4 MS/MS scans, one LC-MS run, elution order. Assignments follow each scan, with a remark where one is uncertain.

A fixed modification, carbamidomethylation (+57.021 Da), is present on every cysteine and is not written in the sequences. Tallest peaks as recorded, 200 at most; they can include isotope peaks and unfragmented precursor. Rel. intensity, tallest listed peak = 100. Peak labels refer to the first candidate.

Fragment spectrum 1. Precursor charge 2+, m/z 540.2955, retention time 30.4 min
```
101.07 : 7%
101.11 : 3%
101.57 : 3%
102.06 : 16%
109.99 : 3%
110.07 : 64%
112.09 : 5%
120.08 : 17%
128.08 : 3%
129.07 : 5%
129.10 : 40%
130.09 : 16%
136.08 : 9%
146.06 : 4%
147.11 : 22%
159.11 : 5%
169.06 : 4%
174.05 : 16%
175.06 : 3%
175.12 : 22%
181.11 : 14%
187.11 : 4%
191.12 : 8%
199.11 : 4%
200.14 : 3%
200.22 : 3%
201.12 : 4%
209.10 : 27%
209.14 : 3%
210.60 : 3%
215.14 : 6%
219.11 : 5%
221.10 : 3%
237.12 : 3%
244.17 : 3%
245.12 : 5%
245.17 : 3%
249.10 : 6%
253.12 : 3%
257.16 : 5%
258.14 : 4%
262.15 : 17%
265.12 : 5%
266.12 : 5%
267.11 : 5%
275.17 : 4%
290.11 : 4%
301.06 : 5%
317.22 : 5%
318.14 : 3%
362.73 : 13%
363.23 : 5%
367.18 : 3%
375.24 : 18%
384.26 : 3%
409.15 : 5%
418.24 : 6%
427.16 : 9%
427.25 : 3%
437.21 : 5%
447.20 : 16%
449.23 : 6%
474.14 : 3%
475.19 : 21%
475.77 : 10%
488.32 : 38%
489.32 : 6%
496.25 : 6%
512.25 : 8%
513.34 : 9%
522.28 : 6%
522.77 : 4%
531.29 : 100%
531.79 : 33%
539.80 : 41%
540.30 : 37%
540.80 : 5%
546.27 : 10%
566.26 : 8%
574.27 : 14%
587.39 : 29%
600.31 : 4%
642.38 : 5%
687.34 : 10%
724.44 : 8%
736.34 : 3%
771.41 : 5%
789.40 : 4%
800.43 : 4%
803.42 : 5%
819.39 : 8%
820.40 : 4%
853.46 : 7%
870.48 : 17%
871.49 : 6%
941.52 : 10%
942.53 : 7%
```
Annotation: 531.29 precursor-H2O++ | 110.07 immonium H | 488.32 y4 | 531.79 precursor-H2O++ iso1 | 587.39 y5 | 175.12 y1 | 475.19 b4-H2O | 375.24 y3 | 262.15 y2 | 102.06 a1 | 574.27 b5-H2O | 362.73 y6++ | 475.77 y8++ | 687.34 b6-H2O | 724.44 y6 | 418.24 y7-H2O++ | 489.32 y4 iso1 | 249.10 int. EH-H2O | 363.23 y6++ iso1 | 267.11 int. EH | 112.09 immonium R-NH3 | 245.12 y2-NH3 | 199.11 a2 | 201.12 int. IS | 800.43 b7-H2O | 427.25 y7++
Candidates, best first:
  EPEHVIISR	secure, 99%
Elemental formula: C47H78N14O15 | Precursor mass error: -0.6 ppm | Bonds covered: 8 of 8

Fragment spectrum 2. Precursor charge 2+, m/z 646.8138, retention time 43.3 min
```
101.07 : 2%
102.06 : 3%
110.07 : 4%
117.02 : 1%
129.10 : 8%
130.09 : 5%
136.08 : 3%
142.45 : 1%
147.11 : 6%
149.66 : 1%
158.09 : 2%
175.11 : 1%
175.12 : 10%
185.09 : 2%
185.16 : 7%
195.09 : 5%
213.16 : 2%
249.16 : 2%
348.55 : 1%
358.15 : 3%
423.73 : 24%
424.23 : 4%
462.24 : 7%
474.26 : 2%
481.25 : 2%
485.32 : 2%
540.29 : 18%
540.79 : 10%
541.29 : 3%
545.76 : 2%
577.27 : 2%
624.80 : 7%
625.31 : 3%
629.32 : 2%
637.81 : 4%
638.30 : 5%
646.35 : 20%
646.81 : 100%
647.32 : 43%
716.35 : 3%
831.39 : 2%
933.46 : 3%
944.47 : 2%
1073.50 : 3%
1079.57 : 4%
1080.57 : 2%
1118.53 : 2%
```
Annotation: 646.81 precursor++ | 647.32 precursor++ iso1 | 423.73 y6++ | 175.12 y1 | 462.24 y3 | 638.30 precursor-NH3++ | 424.23 y6++ iso1 | 637.81 precursor-H2O++ | 716.35 b6 | 1073.50 y8-NH3 | 102.06 immonium E | 944.47 y7-NH3 | 831.39 b7 | 481.25 y7++ | 158.09 y1-NH3 | 577.27 y4 | 1118.53 b9 | 185.09 b2-H2O | 545.76 y8++ | 175.11 a2
Candidates, best first:
  TTEDIRDTWR	probable, 90%
Elemental formula: C54H85N17O20 | Precursor mass error: -2.0 ppm | Bonds covered: 6 of 9

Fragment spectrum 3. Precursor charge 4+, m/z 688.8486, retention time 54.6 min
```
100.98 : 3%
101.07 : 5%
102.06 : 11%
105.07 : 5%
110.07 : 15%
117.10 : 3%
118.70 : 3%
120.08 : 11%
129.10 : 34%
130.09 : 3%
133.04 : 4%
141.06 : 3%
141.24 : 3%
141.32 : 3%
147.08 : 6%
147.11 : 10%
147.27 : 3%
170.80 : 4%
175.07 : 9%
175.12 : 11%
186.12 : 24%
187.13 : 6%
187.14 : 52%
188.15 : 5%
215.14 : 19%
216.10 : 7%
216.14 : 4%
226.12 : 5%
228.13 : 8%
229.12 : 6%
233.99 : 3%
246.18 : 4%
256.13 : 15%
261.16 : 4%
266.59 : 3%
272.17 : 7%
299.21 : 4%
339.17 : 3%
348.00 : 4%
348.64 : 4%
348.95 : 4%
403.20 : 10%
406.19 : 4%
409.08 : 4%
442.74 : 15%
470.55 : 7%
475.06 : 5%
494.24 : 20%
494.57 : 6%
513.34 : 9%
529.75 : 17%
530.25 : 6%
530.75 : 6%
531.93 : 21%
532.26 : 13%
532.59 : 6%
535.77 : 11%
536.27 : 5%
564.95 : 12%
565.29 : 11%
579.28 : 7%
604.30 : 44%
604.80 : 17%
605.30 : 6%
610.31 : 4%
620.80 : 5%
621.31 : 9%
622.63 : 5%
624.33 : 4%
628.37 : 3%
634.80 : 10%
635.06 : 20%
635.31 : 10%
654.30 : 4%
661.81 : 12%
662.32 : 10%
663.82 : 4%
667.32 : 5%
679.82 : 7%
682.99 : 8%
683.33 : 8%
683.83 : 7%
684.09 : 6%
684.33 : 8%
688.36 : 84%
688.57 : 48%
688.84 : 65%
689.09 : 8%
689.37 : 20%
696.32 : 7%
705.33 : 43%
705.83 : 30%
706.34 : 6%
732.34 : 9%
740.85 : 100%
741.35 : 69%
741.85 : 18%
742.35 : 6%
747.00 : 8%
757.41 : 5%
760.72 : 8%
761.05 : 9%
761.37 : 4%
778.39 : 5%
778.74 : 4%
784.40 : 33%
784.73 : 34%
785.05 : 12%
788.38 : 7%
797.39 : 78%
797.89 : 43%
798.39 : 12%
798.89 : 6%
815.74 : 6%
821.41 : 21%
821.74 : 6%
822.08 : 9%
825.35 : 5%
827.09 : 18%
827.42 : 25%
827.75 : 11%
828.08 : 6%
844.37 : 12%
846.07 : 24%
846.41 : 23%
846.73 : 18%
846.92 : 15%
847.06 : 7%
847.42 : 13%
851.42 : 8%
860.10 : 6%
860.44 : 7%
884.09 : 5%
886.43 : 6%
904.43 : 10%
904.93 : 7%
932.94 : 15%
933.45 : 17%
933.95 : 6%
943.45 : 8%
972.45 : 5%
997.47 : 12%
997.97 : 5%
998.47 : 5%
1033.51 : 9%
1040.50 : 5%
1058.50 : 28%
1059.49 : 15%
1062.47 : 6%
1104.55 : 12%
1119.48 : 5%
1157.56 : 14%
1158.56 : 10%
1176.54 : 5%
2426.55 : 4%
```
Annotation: no assignments
Candidates, best first: unidentified

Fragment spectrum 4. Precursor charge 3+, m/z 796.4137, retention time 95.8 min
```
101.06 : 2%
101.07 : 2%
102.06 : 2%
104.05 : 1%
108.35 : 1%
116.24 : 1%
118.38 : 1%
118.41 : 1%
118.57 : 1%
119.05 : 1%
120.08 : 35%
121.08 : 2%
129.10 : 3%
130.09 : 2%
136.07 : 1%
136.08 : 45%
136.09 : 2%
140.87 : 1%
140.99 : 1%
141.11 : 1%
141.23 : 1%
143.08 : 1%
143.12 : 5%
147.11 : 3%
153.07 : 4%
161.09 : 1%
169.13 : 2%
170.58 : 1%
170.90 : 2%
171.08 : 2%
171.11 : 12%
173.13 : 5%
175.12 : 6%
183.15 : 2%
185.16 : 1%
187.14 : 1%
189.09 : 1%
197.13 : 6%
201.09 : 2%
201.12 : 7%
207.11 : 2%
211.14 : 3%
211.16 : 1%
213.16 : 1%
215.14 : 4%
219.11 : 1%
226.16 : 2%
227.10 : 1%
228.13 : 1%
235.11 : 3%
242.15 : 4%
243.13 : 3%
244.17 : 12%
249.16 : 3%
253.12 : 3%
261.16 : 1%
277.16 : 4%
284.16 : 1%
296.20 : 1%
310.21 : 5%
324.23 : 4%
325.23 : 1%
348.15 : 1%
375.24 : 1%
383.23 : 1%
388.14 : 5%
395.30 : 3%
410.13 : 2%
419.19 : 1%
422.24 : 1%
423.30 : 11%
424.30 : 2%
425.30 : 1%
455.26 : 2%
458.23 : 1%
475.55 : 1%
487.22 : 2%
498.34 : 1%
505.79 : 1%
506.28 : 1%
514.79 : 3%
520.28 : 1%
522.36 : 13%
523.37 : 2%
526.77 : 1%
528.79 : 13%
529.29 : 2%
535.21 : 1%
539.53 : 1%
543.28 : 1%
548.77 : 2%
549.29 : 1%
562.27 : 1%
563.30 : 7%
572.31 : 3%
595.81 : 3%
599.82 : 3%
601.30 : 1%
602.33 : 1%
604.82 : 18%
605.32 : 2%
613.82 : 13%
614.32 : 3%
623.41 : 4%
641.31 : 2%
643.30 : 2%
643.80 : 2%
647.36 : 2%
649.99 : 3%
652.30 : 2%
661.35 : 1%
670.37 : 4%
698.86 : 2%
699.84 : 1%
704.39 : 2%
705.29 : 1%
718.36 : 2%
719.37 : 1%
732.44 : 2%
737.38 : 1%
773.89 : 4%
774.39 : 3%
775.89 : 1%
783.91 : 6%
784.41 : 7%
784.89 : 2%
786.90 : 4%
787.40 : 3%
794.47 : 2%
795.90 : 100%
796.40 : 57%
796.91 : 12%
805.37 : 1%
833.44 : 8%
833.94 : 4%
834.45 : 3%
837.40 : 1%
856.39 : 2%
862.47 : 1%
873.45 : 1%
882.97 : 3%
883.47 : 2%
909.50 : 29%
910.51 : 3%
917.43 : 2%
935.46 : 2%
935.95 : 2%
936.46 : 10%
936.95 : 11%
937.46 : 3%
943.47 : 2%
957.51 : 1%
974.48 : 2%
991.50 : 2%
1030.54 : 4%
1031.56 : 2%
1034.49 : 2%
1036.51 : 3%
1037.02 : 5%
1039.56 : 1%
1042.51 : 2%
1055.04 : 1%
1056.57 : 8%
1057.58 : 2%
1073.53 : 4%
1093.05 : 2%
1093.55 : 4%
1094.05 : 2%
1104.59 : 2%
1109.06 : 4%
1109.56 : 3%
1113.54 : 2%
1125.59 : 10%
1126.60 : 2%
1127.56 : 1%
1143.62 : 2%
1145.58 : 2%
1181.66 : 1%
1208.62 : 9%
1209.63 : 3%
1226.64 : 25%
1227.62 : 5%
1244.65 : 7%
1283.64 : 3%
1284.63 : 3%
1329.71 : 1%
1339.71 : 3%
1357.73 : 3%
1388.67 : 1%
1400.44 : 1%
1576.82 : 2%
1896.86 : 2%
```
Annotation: 120.08 immonium F | 171.11 b2 | 244.17 y2 | 143.12 a2 | 1109.06 y20++ | 242.15 b3 | 1073.53 y19++ | 129.10 y1-H2O | 1283.64 b12 | 147.11 y1 | 1109.56 y20++ iso1 | 698.86 b13++ | 974.48 y9-NH3 | 130.09 y1-NH3 | 1576.82 y14 | 102.06 immonium E | 1104.59 y10 | 704.39 y6 | 943.47 y17++ | 991.50 y9 | 226.16 y2-H2O | 121.08 immonium F iso1 | 862.47 y8 | 602.33 y11++
Candidates, best first:
  VAAFIDGHPEFVIESAEAFIPK	probable, 90%
Elemental formula: C113H167N25O32 | Precursor mass error: -0.7 ppm | Bonds covered: 11 of 21

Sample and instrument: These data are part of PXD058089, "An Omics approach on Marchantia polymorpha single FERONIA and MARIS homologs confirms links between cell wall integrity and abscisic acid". Biological source: Marchantia polymorpha. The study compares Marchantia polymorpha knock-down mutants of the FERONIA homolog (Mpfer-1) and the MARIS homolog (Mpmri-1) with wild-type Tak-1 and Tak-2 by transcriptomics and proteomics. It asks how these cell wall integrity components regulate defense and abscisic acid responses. Recorded for this sample: run type: fraction series; material: thallus with rhizoids; pooled conditions: Tak-1, Tak-2, Mpfer-1, Mpmri-1; extract: strong cation exchange fractionation; fraction: SCX fraction 8. Enzymatic digestion was performed using trypsin. Setup: Q Exactive Plus, HCD.